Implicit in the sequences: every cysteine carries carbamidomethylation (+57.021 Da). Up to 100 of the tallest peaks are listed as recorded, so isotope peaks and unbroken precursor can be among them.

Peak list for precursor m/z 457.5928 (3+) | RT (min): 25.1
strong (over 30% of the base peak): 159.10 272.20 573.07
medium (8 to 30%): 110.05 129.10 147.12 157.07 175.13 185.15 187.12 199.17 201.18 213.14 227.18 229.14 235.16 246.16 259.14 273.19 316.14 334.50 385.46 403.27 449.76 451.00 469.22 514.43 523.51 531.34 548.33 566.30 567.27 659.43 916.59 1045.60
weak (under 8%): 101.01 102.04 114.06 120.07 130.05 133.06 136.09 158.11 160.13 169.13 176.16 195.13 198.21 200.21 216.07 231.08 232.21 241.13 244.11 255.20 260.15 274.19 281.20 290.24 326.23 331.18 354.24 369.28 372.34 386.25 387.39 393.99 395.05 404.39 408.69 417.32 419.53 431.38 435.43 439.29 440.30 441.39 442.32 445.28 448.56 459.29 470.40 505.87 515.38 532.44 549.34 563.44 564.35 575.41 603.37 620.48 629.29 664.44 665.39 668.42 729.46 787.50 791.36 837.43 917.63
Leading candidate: IIVEEQQKLDR, 99%
Molecular formula: C59H103N17O20
Calculated monoisotopic mass: 1369.7565 Da
Matched intensity: 37%
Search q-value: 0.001
From protein: Uncharacterized protein (TGME49_289540, S8EZZ7)
Protein positions: 823-833
Assignments: 157.07: y1-H2O, 175.13: y1, 199.17: a2, 227.18: b2, 272.20: y2-H2O, 290.24: y2, 326.23: b3, 403.27: y3, 449.76: y7-H2O²⁺, 514.43: y8-H2O²⁺ or y4-NH3, 523.51: y8²⁺, 531.34: y4, 566.30: b5-H2O, 573.07: y9²⁺, 659.43: y5, 787.50: y6, 916.59: y7, 917.63: y7+i, 1045.60: y8

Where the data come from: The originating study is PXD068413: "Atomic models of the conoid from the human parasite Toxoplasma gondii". Biological source: Toxoplasma gondii. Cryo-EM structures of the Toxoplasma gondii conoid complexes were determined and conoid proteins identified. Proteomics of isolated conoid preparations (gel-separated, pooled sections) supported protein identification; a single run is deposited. Digestion of the proteins employed trypsin. The instrument in this experiment was Orbitrap Eclipse. The fragment scans are low resolution (about ±0.5 m/z).